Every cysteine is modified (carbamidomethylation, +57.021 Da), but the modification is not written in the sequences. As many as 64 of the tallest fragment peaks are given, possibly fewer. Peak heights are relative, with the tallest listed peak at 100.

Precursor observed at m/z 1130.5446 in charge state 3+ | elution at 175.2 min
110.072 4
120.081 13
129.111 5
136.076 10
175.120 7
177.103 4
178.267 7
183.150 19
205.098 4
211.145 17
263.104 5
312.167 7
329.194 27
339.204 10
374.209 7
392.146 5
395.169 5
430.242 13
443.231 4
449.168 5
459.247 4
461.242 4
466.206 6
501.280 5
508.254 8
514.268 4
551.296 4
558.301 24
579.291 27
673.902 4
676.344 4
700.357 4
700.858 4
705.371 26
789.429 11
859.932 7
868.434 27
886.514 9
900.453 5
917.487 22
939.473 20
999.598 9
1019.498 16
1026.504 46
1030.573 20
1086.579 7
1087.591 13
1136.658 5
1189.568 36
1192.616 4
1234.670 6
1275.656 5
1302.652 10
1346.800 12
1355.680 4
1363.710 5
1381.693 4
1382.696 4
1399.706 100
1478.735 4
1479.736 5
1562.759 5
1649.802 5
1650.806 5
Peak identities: 1399.706: y13, 1026.504: y10, 1189.568: y11, 329.194: y3, 579.291: b6, 868.434: y8, 705.371: y7, 558.301: y6, 917.487: b9, 939.473: y9, 1030.573: b10, 183.150: int. PL-CO, 211.145: int. PL, 120.081: immonium F, 1087.591: b11, 430.242: y4, 789.429: b8, 136.076: immonium Y, 339.204: int. PLQ, 1302.652: y12, 508.254: b5, 374.209: int. YPL, 175.120: y1, 312.167: y3-NH3, 1234.670: b12, 1562.759: y14, 1650.806: y15+i, 395.169: int. AGHE, 501.280: y5, 263.104: int. DF, 1363.710: b13, 392.146: int. FED, 900.453: b9-NH3, 1649.802: y15, 449.168: int. GFED, 1479.736: b14+i, 1478.735: b14, 205.098: int. GF, 177.103: int. GF-CO, 1382.696: y13-H2O+i, 110.072: immonium H, 1381.693: y13-H2O, 700.858: y13^2+i, 551.296: a6, 700.357: y13^2, 461.242: int. SYPL, 459.247: b9^2, 676.344: b7
Leading candidate: LAGHEAPLQLGFEDFDSYPLYSAYFGATPGR [firm, 99%]
Modified residues: none | Chemical formula: C158H221N37O47 | Calculated monoisotopic mass: 3388.6041 Da | Mass error: +2.3 ppm | Protein match: Aldose 1-epimerase (galM, Q2K308) | Protein positions: 45-75 | Measured neutral mass: 3388.612 Da | Residues the ladder does not order: L1-E5, F15-D16, P29-G30

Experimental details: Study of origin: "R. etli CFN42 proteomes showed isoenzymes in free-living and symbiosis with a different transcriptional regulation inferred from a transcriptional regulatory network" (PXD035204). Sampled organism(s): Rhizobium etli CFN 42. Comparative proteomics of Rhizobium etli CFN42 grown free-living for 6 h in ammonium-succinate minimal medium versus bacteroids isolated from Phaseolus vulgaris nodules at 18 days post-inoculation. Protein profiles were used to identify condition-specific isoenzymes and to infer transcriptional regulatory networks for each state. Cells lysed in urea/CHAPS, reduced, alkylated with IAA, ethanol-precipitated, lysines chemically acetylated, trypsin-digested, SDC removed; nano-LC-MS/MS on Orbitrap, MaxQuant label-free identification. Sample conditions: strain: CFN42; material: free-living cells; setting: free-living culture; time: 6 h growth; medium: minimal medium with ammonium chloride and succinate. Protease: trypsin. Tandem mass spectra were obtained on LTQ by means of HCD fragmentation.